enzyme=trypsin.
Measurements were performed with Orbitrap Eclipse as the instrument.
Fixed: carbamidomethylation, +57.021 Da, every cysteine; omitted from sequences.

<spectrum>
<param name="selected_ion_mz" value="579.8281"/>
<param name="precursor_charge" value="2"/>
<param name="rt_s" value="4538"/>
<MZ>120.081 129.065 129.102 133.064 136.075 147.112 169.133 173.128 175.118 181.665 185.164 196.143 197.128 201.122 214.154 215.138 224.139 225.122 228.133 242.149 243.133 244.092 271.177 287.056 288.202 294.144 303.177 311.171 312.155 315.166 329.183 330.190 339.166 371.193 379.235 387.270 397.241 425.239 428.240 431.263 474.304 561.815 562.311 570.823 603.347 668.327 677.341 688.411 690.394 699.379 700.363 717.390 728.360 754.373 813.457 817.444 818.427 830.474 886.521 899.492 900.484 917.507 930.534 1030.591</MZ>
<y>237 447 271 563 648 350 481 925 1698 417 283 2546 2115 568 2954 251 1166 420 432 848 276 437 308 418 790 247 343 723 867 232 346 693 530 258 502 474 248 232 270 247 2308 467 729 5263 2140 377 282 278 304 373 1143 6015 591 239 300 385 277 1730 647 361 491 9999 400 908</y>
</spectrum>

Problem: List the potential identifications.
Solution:
  QLSLNESVLR: near certain

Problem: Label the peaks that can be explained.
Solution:
- 917.507: y8
- 717.390: y6
- 570.823: parent-H2O++
- 214.154: a2
- 474.304: y4
- 603.347: y5
- 830.474: y7
- 175.118: y1
- 224.139: b2-H2O
- 700.363: y6-NH3
- 173.128: internal LS-CO
- 1030.591: y9
- 312.155: b3-NH3
- 242.149: b2
- 288.202: y2
- 311.171: b3-H2O
- 201.122: internal LS
- 900.484: y8-NH3
- 387.270: y3
- 244.092: internal NE
- 228.133: internal LN
- 225.122: b2-NH3
- 668.327: b6-NH3
- 699.379: y6-H2O
- 899.492: y8-H2O
- 329.183: b3
- 271.177: y2-NH3
- 754.373: b7-H2O
- 315.166: internal SLN
- 425.239: b4-NH3

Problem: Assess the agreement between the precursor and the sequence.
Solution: The computed m/z is 579.8275; the error is therefore +1.0 ppm.